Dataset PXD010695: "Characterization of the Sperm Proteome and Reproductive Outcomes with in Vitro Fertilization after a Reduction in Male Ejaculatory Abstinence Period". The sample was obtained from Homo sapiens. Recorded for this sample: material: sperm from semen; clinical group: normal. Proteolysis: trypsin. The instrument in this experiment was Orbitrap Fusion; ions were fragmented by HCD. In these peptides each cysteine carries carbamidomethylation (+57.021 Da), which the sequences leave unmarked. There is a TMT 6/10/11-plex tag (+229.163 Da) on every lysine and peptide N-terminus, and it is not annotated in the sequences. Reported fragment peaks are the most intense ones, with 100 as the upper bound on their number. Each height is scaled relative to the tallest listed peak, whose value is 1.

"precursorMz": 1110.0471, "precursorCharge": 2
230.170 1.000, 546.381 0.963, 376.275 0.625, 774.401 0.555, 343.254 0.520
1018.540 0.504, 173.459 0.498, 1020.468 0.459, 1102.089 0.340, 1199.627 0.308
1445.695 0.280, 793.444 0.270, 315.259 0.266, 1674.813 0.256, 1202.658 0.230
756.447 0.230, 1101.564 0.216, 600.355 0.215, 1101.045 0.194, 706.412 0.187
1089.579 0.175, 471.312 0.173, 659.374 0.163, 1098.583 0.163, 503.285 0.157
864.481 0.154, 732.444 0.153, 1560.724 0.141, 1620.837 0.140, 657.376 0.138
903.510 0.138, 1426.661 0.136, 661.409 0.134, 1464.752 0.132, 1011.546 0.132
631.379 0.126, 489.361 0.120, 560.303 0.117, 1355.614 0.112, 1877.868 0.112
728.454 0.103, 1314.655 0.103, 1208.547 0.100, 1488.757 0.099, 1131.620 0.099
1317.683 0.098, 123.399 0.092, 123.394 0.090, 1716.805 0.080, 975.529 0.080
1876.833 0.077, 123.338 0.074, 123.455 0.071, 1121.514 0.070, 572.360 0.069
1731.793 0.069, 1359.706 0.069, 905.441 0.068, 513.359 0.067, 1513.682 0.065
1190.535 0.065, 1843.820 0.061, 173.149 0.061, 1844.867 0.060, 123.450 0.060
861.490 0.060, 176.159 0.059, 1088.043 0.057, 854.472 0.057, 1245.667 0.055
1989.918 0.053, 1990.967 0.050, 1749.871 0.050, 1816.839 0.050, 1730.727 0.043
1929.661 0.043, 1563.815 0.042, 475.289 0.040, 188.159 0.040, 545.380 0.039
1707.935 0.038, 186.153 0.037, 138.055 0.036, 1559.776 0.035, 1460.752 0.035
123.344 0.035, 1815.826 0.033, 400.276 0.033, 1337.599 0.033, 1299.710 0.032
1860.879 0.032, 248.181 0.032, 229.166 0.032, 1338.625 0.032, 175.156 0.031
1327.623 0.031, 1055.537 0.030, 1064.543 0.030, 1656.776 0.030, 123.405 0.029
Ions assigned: 230.170 is cleaved tag | 546.381 is y3 | 376.275 is y1 | 774.401 is b5 | 343.254 is b1 | 1020.468 is b7 | 1199.627 is y9 | 1445.695 is y11 | 793.444 is y5 | 315.259 is a1 | 1101.045 is precursor-H2O++ | 706.412 is y4 | 659.374 is b4 | 1098.583 is y8 | 503.285 is b2 | 864.481 is y6 | 1560.724 is y12 | 1426.661 is b11 | 1011.546 is y7 | 631.379 is a4 | 489.361 is y2 | 560.303 is b3 | 1355.614 is b10 | 1314.655 is y10 | 1208.547 is b9 | 1716.805 is y14 | 1876.833 is y15 | 1121.514 is b8 | 905.441 is b6 | 1513.682 is b12 | 1190.535 is b9-H2O | 1843.820 is b15 | 1816.839 is a15 iso1 | 1730.727 is b14 | 475.289 is a2 | 1815.826 is a15 | 1337.599 is b10-H2O | 1327.623 is a10
Shortlist:
- LCGVDMDTSFASCGLK (very high)
Mods: only the fixed ones
Molecular formula: C88[13C]8H157N21[15N]2O30S3
Monoisotopic mass: 2218.0838 Da
Mass error: -1.9 ppm
Matched intensity: 56%
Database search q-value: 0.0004
Source protein: Fibrous sheath-interacting protein 2 (FSIP2, Q5CZC0)
Protein's organism: Homo sapiens
Stretches of unproven order: none